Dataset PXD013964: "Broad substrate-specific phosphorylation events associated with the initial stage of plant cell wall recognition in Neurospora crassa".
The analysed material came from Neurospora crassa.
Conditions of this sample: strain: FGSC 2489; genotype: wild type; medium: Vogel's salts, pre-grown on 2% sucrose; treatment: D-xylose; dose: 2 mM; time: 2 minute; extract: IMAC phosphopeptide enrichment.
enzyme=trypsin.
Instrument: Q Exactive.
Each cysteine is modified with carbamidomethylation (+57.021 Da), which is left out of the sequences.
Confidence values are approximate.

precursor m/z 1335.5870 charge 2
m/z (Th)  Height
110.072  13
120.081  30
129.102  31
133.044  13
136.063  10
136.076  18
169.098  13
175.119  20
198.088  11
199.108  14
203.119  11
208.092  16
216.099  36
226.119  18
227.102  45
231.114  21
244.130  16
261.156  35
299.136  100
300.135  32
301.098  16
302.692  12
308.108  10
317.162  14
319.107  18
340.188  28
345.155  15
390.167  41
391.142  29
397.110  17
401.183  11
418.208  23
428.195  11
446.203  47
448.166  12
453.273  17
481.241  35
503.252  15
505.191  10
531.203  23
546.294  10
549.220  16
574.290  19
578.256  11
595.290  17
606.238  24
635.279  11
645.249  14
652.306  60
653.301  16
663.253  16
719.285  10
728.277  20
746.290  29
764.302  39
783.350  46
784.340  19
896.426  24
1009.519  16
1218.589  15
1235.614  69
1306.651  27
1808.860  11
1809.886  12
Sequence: TNT[Phospho]FCGTPEYLAPELLMGNGYNK (more likely than not, 75%); TNTFCGT[Phospho]PEYLAPELLMGNGYNK (less likely, 15%); T[Phospho]NTFCGTPEYLAPELLMGNGYNK (less likely, 10%)
Neutral mass: 2669.159 Da
Peaks accounted for for the first candidate:
ion	m/z
immonium F	120.081
y(1)-H2O	129.102
immonium C(cam)	133.044
immonium Y	136.076
internal AP	169.098
b(2)-H2O	198.088
internal TP	199.108
b(2)	216.099
internal PE	227.102
y(2)-NH3	244.130
y(2)	261.156
b(3)-H3PO4	299.136
internal CGT-H2O	301.098
internal FC	308.108
internal CGT	319.107
internal PEL	340.188
internal PEY	390.167
b(3)	397.110
b(4)-H3PO4	446.203
internal PELL	453.273
y(4)	481.241
internal PEYL	503.252
internal PEYLA	574.290
y(5)-NH3	578.256
y(5)	595.290
b(5)-H3PO4	606.238
y(6)-NH3	635.279
y(6)	652.306
b(6)-H3PO4	663.253
b(7)-H3PO4	764.302
y(7)	783.350
y(8)	896.426
y(9)	1009.519
y(11)-NH3	1218.589
y(11)	1235.614
y(12)	1306.651